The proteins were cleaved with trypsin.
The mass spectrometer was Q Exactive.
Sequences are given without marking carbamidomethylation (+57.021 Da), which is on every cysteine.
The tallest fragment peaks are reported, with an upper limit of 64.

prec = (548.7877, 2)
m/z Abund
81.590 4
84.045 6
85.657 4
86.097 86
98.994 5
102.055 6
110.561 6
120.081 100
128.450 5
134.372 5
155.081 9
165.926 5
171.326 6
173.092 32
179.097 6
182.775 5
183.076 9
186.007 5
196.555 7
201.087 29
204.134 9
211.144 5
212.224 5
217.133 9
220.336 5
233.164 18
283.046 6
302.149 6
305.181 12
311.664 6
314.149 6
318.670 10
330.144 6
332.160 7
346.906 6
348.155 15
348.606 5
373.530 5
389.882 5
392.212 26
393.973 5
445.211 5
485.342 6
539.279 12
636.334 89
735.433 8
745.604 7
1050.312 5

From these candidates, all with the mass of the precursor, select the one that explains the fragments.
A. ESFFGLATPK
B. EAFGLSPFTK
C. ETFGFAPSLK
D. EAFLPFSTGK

Choice D (EAFLPFSTGK). Matches among the b and y ions: 0 for A, 2 for B, 0 for C and 8 for D.

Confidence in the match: near certain
Annotated peaks:
  204.134 y(2) +GK
  305.181 y(3) +T
  392.212 y(4) +S
  539.279 y(5) +F
  636.334 y(6) +P
  318.670 y(6)^2
  201.087 b(2) +EA
  348.155 b(3) +F
  183.076 b(2)-H2O
  330.144 b(3)-H2O
  102.055 a(1)
  173.092 a(2)
  211.144 int. LP
  314.149 int. PFS-H2O
  332.160 int. PFS
  84.045 immonium E-H2O
  86.097 immonium L/I
  120.081 immonium F